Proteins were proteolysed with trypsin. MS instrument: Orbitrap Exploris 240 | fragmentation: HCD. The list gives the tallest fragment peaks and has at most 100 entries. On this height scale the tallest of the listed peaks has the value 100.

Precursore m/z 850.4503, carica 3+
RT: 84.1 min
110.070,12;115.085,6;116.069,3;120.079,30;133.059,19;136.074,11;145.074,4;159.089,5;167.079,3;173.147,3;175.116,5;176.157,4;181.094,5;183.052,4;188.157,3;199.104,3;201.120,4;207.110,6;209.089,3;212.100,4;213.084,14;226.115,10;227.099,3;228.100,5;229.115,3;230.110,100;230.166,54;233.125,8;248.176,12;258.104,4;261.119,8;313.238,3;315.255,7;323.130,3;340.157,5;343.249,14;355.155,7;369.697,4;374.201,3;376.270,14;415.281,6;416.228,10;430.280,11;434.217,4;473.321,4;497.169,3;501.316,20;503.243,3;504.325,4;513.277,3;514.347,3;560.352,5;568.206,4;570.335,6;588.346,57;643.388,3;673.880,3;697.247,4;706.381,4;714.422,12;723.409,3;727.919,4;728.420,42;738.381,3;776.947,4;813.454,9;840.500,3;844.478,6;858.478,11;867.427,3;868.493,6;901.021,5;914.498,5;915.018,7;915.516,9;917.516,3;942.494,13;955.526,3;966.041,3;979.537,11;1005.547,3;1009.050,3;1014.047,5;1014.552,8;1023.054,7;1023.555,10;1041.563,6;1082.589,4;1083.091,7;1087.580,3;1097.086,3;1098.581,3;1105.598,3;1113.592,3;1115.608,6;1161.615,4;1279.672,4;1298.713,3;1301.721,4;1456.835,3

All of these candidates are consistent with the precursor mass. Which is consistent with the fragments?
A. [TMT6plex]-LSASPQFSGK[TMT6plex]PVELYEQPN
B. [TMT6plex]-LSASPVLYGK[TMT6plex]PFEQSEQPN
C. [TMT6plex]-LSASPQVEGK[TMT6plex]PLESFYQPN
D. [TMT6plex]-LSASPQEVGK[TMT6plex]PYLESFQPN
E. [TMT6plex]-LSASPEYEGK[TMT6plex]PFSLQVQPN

Which one? D, [TMT6plex]-LSASPQEVGK[TMT6plex]PYLESFQPN. The number of matched b and y ions is 8 for A, 6 for B, 11 for C, 16 for D and 6 for E.

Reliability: almost certain, 99%
Labelled peaks: y1 = 133.059, y2 = 230.110, b1 = 343.249, b2 = 430.280, b3 = 501.316, b4 = 588.346, b6 = 813.454, b7 = 942.494, b8 = 1041.563, b9 = 1098.581, b10++ = 728.420, b11++ = 776.947, b12++ = 858.478, b13++ = 915.018, b14++ = 979.537, b15++ = 1023.054, y2-H2O = 212.100, y2-NH3 = 213.084, y3-H2O = 340.157, b4-H2O = 570.335, b8-H2O = 1023.555, b15-H2O++ = 1014.047, b16-H2O++ = 1087.580, a1 = 315.255, a3 = 473.321, a4 = 560.352, a7 = 914.498, internal EV-CO = 201.120, internal PQ = 226.115, internal EV = 229.115, internal PY-CO = 233.125, internal QE = 258.104, internal PY = 261.119, internal PQE = 355.155, internal PYL = 374.201, internal GK[TMT6plex] = 415.281, internal PYLE = 503.243, internal VGK[TMT6plex] = 514.347, internal EVGK[TMT6plex] = 643.388, internal PQEVGK[TMT6plex] = 868.493, imm. F = 120.079, imm. Y = 136.074, intact tag = 230.166, b13++ 13C = 915.516, b15-H2O++ 13C = 1014.552